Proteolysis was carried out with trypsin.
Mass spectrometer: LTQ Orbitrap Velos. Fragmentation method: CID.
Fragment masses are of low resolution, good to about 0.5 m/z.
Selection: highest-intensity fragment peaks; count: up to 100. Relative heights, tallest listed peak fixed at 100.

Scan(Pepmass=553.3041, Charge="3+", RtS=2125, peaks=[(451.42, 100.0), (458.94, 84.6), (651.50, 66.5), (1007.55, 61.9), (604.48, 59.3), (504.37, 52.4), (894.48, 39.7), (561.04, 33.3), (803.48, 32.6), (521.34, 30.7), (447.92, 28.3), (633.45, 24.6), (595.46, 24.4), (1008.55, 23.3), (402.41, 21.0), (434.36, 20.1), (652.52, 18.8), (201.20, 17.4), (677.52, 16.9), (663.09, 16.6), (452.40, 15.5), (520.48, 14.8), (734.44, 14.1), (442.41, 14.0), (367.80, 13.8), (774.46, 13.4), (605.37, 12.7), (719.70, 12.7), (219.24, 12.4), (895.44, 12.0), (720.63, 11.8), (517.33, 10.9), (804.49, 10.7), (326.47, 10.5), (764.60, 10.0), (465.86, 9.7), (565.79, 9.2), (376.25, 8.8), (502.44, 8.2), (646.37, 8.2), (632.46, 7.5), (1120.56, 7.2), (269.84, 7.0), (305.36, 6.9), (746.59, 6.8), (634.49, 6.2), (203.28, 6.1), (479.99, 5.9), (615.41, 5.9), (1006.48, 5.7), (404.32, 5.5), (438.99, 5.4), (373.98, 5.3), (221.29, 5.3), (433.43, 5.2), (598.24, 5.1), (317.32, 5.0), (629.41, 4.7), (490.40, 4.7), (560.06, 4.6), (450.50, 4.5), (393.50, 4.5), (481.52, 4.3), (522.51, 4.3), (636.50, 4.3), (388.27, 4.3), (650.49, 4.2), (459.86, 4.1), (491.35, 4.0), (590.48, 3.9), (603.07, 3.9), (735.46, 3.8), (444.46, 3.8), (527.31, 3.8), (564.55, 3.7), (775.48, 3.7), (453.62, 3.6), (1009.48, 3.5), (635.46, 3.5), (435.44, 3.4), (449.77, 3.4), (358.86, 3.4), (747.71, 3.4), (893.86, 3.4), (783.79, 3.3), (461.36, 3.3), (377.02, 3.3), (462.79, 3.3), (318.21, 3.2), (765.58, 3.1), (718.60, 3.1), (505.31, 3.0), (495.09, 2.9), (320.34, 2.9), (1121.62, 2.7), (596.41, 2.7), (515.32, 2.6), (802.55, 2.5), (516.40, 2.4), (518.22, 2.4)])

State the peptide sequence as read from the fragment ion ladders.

Precursor neutral mass is 1656.890 Da (m/z 553.3041, charge state 3+).

y ladder (C-terminus first), start = water + proton (19.018):
y1 451.42: +432.40 = K(+304.21)
y3 651.50: +200.08 = possibly A + E, or L/I + S, or T + V (order not shown)
y4 764.60: +113.10 = L/I
Delta mass, final y ion to intact peptide (MH+): 893.30 = an unread stretch

The b ladder begins at 1.007 (a proton) and is read from the N-terminus:
b1 434.36: +433.35 = E with the terminal +304.21
b? 734.44: +300.08 = possibly H + Y, or N + W (order not shown)
b? 894.48: +160.04 = C(+57.02)
b? 1007.55: +113.07 = L/I
b? 1120.56: +113.01 = L/I
Taking water and the last b ion from MH+ leaves 519.33 = possibly K(+304.21) + S (order not shown)

Between the cleavages of b 1120.56 and y 451.42, by the precursor mass: 86.93 = S

These steps get as far as [iTRAQ8plex]-E<gap 300.08>C[Carbamidomethyl]LLSK[iTRAQ8plex], leaving the gaps open. L is written for L/I.

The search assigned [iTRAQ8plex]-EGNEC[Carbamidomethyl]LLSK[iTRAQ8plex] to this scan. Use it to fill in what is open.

300.08 = GNE (calculated 300.107)
Whole peptide: calculated 1656.897 Da, measured 1656.890.

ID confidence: 99%
Fragment ions:
326.47,y3^2+
367.80,b4^2+
433.43,y1-18
434.36,b1
435.44,b1 iso1
447.92,b5^2+
451.42,y1
452.40,y1 iso1
504.37,b6^2+
520.48,y2-18
561.04,b7^2+
595.46,b8-18^2+
604.48,b8^2+
633.45,y3-18
651.50,y3
652.52,y3 iso1
734.44,b4
735.46,b4 iso1
764.60,y4
765.58,y4 iso1
894.48,b5
895.44,b5 iso1
1007.55,b6
1008.55,b6 iso1
1120.56,b7
1121.62,b7 iso1